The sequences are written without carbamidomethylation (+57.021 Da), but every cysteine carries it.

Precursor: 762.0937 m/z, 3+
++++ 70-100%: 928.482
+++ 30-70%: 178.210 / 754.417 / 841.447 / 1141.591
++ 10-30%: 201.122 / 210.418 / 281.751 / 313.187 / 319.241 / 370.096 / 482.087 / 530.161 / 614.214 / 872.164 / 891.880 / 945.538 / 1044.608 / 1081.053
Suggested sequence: LLNSLASFVVVNVSSPNTPGLR
How sure: 90%
Modified residues: none
Matched intensity: 58%
Cleavages seen: 6 of 21
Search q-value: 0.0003
Protein match: Dihydroorotate dehydrogenase (quinone) (pyrD, A0QZY9)
Neutral mass: 2283.259 Da
Order not fixed by the main ion series: L1-V9, N12-V13, P16-R22
Fragment assignments: y9 at 928.482, y7 at 754.417, y8 at 841.447, y11 at 1141.591, b10 at 1044.608, b9 at 945.538, internal VVN at 313.187, internal SL at 201.122

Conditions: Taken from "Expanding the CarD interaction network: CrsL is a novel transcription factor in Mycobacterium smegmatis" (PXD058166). The analysed material came from Mycolicibacterium smegmatis. Digestion enzyme: trypsin. Instrument used: Orbitrap Fusion Lumos. Fragmentation used: HCD.